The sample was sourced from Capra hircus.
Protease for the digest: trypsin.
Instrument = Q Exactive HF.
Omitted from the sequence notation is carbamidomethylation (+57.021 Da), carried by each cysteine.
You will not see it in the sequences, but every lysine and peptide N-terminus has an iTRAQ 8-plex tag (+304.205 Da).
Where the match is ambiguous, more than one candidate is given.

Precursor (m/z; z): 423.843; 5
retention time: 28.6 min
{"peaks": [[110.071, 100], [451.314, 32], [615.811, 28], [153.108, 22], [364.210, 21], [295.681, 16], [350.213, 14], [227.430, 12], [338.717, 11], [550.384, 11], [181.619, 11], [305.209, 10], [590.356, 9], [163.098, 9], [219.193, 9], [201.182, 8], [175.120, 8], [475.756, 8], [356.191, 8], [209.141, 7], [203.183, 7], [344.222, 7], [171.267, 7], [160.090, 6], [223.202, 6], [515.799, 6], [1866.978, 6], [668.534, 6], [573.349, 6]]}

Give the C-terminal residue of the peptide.
The residue is lysine (K).

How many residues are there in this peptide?
The peptide is 13 residues long.

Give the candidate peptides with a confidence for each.
#1 ERHPGSFDVVHVK (prob. 99%)

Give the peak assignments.
451.314: y_1
550.384: y_2
344.222: y_3(2+)
590.356: b_2
295.681: b_2(2+)
364.210: b_3(2+)
615.811: b_8(2+)
475.756: b_6-H2O(2+)
110.071: H immonium
305.209: intact tag

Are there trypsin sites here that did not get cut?
Yes, 1; the enzyme did not cut after R2.

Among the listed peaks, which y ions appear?
y1, y2 and y3.

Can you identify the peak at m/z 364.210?
mz=364.210; ion=b_3(2+); description=the first 3 residues (ERH), charge 2+